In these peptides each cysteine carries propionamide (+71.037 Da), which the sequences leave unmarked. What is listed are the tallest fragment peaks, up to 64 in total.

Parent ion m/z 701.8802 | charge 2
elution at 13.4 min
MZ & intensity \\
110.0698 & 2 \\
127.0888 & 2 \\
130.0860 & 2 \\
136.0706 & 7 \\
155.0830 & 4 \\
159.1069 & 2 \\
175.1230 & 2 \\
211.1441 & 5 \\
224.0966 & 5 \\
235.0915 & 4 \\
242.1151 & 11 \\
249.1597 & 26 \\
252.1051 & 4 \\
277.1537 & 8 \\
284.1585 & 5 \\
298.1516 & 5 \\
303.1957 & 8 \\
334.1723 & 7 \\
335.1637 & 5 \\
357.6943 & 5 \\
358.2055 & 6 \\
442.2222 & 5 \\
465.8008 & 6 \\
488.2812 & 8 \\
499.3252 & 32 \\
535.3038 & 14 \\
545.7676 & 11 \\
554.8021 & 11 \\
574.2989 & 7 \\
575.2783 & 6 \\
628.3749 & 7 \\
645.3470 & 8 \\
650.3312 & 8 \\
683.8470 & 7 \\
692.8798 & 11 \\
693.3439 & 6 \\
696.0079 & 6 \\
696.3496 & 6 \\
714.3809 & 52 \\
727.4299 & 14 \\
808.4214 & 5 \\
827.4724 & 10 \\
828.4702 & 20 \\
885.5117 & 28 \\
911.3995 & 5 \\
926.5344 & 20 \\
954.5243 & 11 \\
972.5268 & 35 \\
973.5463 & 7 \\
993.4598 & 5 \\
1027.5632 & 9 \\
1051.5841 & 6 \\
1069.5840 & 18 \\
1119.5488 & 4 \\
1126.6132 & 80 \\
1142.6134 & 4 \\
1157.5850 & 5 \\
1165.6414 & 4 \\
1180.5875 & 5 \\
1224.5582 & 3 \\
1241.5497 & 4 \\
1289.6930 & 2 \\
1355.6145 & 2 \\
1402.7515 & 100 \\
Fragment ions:
499.3252,y5+
628.3749,y6+
727.4299,y7+
828.4702,y8+
885.5117,y9+
972.5268,y10+
1069.5840,y11+
535.3038,y11++
1126.6132,y12+
1289.6930,y13+
645.3470,y13++
277.1537,b2+
334.1723,b3+
575.2783,b6+
1157.5850,b12+
130.0860,y1-NH3+
954.5243,y10-H2O+
1051.5841,y11-H2O+
554.8021,y12-H2O++
249.1597,a2+
692.8798,parent-H2O++
1402.7515,parent+
155.0830,internal GP
242.1151,internal GPS
Peptide candidates: {"LYGPSGTVEPVGVK": "99%"}
Calculated mass: 1401.7504 Da | Share of listed intensity explained: 63% | Bond coverage: 10 of 13 | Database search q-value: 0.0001 | Organism: Dicentrarchus labrax | Measured neutral mass: 1401.746 Da | Stretches of unproven order: P10-G12, V13-K14

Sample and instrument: organism=Dicentrarchus labrax. The sample: run type: pooled QC. Digestion of the proteins employed trypsin. The instrument used was TripleTOF 5600.